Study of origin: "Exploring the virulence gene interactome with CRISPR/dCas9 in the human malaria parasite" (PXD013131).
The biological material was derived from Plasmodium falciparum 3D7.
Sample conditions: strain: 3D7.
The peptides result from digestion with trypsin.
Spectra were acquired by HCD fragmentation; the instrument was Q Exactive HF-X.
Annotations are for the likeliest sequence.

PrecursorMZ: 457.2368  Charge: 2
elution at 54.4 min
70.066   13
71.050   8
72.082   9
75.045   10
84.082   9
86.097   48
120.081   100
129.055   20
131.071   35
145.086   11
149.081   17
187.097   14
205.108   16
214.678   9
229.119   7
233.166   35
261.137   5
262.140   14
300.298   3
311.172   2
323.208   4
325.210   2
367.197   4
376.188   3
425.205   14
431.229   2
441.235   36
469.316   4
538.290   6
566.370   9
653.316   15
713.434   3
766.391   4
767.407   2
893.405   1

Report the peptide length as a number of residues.
7 residues.

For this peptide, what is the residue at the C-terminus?
The residue is lysine (K).

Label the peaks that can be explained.
120.081 [imm. F]; 86.097 [imm. L/I]; 233.166 [a2]; 653.316 [y5]; 262.140 [y2]; 425.205 [y3]; 84.082 [imm. K-17]; 229.119 [int(LD)]; 538.290 [y4]; 261.137 [y4-17^2]; 376.188 [b3]

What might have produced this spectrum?
- FLDIYDK (0.99)

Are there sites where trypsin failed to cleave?
Count: 0.